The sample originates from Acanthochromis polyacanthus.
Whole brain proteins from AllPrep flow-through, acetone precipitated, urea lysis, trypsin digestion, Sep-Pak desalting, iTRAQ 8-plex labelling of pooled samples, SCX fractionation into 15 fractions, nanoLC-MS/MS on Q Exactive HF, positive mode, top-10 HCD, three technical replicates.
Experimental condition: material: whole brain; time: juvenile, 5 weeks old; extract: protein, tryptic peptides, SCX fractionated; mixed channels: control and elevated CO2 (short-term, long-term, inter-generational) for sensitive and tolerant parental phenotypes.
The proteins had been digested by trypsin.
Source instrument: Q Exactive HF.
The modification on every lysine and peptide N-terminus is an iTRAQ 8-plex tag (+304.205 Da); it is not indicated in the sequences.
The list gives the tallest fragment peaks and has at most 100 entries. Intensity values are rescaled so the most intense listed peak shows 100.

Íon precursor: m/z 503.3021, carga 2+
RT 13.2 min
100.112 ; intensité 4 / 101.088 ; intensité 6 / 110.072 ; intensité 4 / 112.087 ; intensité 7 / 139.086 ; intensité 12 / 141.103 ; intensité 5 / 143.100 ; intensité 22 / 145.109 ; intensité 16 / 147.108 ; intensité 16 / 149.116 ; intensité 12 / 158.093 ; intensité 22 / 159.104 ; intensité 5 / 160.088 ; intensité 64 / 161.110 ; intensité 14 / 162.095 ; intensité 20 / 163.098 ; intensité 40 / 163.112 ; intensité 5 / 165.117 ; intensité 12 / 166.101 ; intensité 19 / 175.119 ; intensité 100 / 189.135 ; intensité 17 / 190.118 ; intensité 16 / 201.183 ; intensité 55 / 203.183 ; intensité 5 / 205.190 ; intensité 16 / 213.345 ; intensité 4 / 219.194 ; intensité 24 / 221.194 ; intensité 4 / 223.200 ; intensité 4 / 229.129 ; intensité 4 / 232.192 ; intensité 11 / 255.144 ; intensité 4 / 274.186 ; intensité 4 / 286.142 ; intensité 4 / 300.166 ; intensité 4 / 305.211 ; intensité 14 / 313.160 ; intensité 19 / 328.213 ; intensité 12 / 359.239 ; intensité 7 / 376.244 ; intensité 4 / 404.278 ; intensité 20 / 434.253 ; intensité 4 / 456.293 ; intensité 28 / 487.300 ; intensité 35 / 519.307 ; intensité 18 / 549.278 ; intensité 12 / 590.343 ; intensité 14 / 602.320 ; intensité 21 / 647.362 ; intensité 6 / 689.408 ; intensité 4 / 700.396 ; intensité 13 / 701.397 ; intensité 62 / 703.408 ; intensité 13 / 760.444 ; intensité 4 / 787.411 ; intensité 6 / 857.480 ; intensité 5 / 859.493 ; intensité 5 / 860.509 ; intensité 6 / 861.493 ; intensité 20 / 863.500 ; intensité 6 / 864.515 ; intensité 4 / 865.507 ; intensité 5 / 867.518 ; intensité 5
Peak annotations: Imm-R-NH3 = 112.087; y1-NH3 = 158.093; y1 = 175.119; y2-NH3 = 229.129; y3-NH3 = 300.166; whole tag = 305.211; b1 = 404.278; y5 = 487.300; b2 = 519.307; b3 = 590.343; y6 = 602.320; b4 = 689.408; b5 = 760.444
Match: VDAVAAR [high, 99%]
Molecular formula: C36[13C]7H76N13[15N]O13 | Calculated mass: 1004.5921 Da | Intensity explained: 28% | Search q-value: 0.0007 | Protein: Charged multivesicular body protein 1B (A0A3Q1FSX6) | Position in protein: 72-78 | Organism: Acanthochromis polyacanthus